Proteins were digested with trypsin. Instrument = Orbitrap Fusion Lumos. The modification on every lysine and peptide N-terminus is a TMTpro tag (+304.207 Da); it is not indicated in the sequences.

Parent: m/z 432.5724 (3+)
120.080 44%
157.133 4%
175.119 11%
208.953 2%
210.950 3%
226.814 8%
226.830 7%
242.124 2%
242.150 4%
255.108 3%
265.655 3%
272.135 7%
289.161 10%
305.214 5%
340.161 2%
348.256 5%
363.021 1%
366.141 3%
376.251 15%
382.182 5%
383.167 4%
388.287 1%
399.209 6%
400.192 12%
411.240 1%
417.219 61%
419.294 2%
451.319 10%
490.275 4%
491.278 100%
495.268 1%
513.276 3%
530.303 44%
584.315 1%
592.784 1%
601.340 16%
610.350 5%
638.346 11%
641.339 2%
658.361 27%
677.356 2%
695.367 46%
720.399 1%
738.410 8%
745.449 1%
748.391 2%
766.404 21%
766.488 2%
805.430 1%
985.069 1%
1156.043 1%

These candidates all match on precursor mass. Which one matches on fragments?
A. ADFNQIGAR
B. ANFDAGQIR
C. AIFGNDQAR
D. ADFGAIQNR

Answer: D
Ion matches (b and y): 6 for A, 2 for B, 2 for C and 13 for D.

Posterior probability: 99%
Identified fragments: y1 175.119, y2 289.161, y3 417.219, y4 530.303, y4^2+ 265.655, y5 601.340, y6 658.361, y7 805.430, b1 376.251, b2 491.278, b3 638.346, b4 695.367, b5 766.404, y2-17 272.135, y3-18 399.209, y3-17 400.192, y4-17 513.276, y5-17 584.315, y6-17 641.339, b4-18 677.356, b5-18 748.391, a1 348.256, a3 610.350, a5 738.410, internal IQ 242.150, Imm-F 120.080, tag ion 305.214